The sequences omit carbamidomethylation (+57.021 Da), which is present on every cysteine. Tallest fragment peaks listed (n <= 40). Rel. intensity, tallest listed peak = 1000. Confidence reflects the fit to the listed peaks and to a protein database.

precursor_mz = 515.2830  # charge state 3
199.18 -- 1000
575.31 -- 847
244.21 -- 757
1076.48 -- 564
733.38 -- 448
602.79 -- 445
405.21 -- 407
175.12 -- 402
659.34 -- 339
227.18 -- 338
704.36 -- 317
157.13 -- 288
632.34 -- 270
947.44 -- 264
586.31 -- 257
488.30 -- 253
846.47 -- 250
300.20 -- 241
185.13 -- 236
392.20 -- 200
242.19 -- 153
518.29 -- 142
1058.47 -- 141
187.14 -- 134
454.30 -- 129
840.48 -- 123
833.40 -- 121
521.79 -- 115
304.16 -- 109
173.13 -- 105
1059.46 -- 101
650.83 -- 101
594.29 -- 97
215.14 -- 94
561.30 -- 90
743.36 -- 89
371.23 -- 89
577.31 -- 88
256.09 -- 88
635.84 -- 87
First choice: LLLKENEEGLTER
Confidence in the match: 99%
Mods: none
Calculated monoisotopic mass: 1542.8253 Da
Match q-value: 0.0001
Neutral mass: 1542.827 Da
Labelled peaks: 199.18 a2; 575.31 y5; 1076.48 y9; 602.79 y10^2; 405.21 y3; 175.12 y1; 659.34 y11^2; 227.18 b2; 704.36 y6; 947.44 y8; 242.19 int. LK; 518.29 y4; 1058.47 y9-18; 187.14 int. LT-28; 840.48 b7; 833.40 y7; 304.16 y2; 1059.46 y9-17; 594.29 y10-17^2; 215.14 int. LT; 371.23 int. LKE
Likely interfering peptide: ALLTAEASVR, 2+, precursor 515.80. Ions: 185.13 b2; 561.30 y5; 632.34 y6; 733.38 y7; 846.47 y8

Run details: Taxon: Entamoeba histolytica HM-1:IMSS. Sample details: strain: HM-1:IMSS; material: trophozoites; genotype: empty vector (pEhEx-HA mock); treatment: DSP crosslinking; medium: BIS medium; extract: anti-HA co-immunoprecipitation eluate. The protein sample was treated with trypsin for digestion. Spectra from Orbitrap Fusion Lumos.